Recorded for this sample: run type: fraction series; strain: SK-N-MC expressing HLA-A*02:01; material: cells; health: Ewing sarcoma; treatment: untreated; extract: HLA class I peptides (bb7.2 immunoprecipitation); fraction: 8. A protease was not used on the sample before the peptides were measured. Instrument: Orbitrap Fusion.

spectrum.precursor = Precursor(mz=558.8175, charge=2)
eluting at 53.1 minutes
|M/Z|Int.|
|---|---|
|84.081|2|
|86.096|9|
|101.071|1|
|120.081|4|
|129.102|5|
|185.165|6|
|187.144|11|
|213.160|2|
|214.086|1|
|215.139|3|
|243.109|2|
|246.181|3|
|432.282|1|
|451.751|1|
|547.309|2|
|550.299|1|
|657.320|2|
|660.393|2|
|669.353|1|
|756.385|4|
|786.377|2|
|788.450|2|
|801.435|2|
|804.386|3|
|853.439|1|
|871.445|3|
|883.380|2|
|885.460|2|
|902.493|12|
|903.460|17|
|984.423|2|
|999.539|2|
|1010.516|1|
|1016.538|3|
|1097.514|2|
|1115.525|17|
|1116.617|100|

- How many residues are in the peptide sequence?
  10 residues long.

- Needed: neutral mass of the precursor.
  The m/z less the proton mass (1.00728), all multiplied by 2, is 1115.620 Da.

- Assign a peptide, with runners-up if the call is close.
  TLNQIDSVKV (99%)

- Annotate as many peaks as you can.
  84.081 = imm. K-NH3, 86.096 = imm. L/I, 101.071 = imm. Q, 187.144 = a2, 215.139 = b2, 246.181 = y2, 432.282 = y4, 451.751 = y8++, 547.309 = y5, 550.299 = precursor-NH3++, 660.393 = y6, 788.450 = y7, 853.439 = b8-H2O, 871.445 = b8, 885.460 = y8-NH3, 902.493 = y8, 999.539 = b9

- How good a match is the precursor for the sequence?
  m/z (calc) = 558.8166; error = +1.6 ppm.

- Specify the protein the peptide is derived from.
  Alpha-2-HS-glycoprotein (AHSG, P12763, Bos taurus), residues 59 to 68.

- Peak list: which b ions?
  b2, b8 and b9.